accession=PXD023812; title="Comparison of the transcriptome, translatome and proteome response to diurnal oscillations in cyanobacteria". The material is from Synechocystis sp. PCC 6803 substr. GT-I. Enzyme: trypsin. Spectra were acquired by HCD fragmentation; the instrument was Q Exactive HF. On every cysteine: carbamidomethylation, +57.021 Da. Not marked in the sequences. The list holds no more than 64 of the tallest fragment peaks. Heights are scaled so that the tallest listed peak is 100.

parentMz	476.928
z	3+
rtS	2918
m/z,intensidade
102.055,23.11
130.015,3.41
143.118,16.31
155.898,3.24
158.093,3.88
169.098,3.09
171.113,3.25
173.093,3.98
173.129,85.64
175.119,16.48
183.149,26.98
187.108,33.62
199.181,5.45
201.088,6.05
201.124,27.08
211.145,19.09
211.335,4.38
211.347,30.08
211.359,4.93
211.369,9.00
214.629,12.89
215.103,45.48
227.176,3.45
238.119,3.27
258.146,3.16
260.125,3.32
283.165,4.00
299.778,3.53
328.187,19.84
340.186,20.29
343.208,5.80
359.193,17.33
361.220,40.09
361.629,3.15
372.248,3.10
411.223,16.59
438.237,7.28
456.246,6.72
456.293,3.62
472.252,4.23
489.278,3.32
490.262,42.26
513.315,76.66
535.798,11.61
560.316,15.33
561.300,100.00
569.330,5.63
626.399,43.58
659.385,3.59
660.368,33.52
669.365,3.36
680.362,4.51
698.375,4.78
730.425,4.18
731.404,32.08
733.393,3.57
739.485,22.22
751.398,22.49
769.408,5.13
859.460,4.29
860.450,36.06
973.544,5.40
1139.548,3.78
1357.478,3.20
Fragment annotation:
102.055 → imm E
143.118 → int. LG-28
158.093 → y1-17
169.098 → int. SV-18
171.113 → int. LG
173.093 → int. EA-28
173.129 → a2
175.119 → y1
183.149 → int. PI-28
187.108 → int. SV
201.088 → int. EA
201.124 → b2
211.145 → int. PI
258.146 → b3
340.186 → int. PIE
343.208 → y3-18
359.193 → b4
361.220 → y3
411.223 → int. PIEA
438.237 → b5-18
456.246 → b5
472.252 → y4-18
490.262 → y4
535.798 → y10^2+
561.300 → y5
569.330 → b6
660.368 → y6
680.362 → b7-18
698.375 → b7
731.404 → y7
751.398 → b8-18
769.408 → b8
860.450 → y8
Putative IDs:
  SLGTPIEAVAQ(deam)SVR: 99%
Monoisotopic mass: 1427.7620 Da
Share of listed intensity explained: 66%
Bond coverage: 11 of 13
From protein: Allophycocyanin alpha chain (apcA, Q01951)
Protein's organism: Synechocystis sp.
Observed mass: 1427.762 Da
Order not fixed by the main ion series: S1-L2, S12-V13